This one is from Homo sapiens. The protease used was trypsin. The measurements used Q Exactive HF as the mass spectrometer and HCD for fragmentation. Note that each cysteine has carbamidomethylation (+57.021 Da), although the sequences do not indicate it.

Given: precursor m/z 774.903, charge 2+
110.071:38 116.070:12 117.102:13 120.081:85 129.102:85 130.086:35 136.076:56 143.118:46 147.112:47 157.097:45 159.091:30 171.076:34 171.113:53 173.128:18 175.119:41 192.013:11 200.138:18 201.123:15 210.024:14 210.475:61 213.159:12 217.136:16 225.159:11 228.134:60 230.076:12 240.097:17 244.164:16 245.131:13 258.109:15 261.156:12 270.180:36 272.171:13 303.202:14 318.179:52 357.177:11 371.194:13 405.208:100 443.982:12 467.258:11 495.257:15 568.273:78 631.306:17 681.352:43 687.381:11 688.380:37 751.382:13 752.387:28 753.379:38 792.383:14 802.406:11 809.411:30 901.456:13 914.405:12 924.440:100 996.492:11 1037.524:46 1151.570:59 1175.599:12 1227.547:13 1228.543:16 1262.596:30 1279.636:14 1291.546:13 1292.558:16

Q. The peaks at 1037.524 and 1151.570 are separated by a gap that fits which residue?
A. The step is 114.046; asparagine (N) has residue mass 114.043 and matches it.

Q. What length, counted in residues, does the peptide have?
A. It has 15 residues.

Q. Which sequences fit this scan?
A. GLVQNIDQLYSGGGK
Posterior probability: 99%

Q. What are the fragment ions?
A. y1 at 147.112; y3 at 261.156; y4 at 318.179; y5 at 405.208; y6 at 568.273; y7 at 681.352; y8 at 809.411; y9 at 924.440; y10 at 1037.524; y11 at 1151.570; y12 at 1279.636; b2 at 171.113; b3 at 270.180; y1-H2O at 129.102; y1-NH3 at 130.086; y8-NH3 at 792.383; y12-NH3 at 1262.596; y12-H2O++ at 631.306; b5-NH3 at 495.257; a2 at 143.118; int VQ-CO at 200.138; int LV at 213.159; int VQ at 228.134; int IDQ at 357.177; imm Y at 136.076

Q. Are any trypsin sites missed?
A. None.

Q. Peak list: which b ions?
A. b2 and b3.

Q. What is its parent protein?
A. A disintegrin and metalloproteinase with thrombospondin motifs 5 (ADAMTS5, Q9UNA0), residues 72 to 86.

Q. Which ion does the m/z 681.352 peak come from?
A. The ion at m/z 681.352 is y7, corresponding to the last 7 residues (LYSGGGK), charge 1+.